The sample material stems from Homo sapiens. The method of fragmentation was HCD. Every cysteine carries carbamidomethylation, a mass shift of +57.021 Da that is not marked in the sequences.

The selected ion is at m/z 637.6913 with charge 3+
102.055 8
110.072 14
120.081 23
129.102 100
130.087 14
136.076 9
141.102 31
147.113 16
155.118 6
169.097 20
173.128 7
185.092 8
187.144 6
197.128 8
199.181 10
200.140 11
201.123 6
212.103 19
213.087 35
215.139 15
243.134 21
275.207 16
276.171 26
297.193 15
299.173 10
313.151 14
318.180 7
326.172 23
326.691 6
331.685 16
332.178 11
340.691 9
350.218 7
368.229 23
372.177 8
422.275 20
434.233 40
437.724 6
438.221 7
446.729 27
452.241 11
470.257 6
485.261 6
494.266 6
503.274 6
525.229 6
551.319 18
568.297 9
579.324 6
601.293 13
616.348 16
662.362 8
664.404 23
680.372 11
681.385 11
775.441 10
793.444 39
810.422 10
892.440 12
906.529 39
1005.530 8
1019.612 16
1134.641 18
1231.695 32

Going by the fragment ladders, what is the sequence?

The precursor ion (m/z 637.6913, charge 3+) has a neutral mass of 1910.052 Da.

y-ion ladder, read starting at the C-terminus, from H2O plus a proton (19.018):
y1 147.113: +128.095 = K
y2 275.207: +128.094 = K
y3 422.275: +147.068 = F
y4 551.319: +129.044 = E
y5 664.404: +113.085 = L/I
y6 793.444: +129.040 = E
y7 906.529: +113.085 = L/I
y8 1019.612: +113.083 = L/I
y9 1134.641: +115.029 = D
y10 1231.695: +97.054 = P
Last y ion to whole peptide (MH+): 679.36 = a gap, not read here

The b series goes from the N-terminus, and its starting value is a proton (1.007):
b2 169.097: +168.090 = maybe A + P; order not shown
b3 297.193: +128.096 = K
b4 368.229: +71.036 = A
b6 579.324: +211.095 = maybe N + P; order not shown
b7 680.372: +101.048 = T
b ion 1005.530: +325.158 = a gap, not read here

What the steps support is [gap 168.090]KA[gap 211.095]TPDLLELEFKK; they leave the rest open. Any L could be I.

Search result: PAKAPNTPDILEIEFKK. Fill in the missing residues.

PA accounts for the 168.090 gap (calc. 168.090).
PN accounts for the 211.095 gap (calc. 211.096).
Whole peptide: calculated 1910.051 Da, measured 1910.052.

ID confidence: 99%
Assigned peaks: 129.10 y1-H2O | 906.53 y7 | 793.44 y6 | 213.09 internal-PD | 1231.70 y10 | 141.10 a2 | 446.73 b9^2+ | 276.17 internal-FK | 120.08 imm F | 368.23 b4 | 326.17 internal-PDI | 664.40 y5 | 243.13 internal-LE | 169.10 b2 | 422.28 y3 | 212.10 internal-PN | 1134.64 y9 | 551.32 y4 | 1019.61 y8 | 147.11 y1 | 275.21 y2 | 616.35 y10^2+ | 331.69 b7-H2O^2+ | 215.14 internal-LE-CO | 297.19 b3 | 130.09 y1-NH3 | 313.15 internal-PNT | 332.18 b7-NH3^2+ | 200.14 internal-AK | 680.37 b7 | 681.39 internal-PDILEI | 775.44 y6-H2O | 810.42 b15-NH3^2+ | 340.69 b7^2+ | 568.30 internal-PDILE | 102.06 imm E | 185.09 internal-PD-CO | 372.18 internal-EIE | 1005.53 b10 | 662.36 b7-H2O | 438.22 b9-NH3^2+ | 350.22 b4-H2O | 503.27 b10^2+ | 494.27 b10-H2O^2+ | 525.23 internal-PNTPD | 485.26 internal-LEIE | 579.32 b6 | 437.72 b9-H2O^2+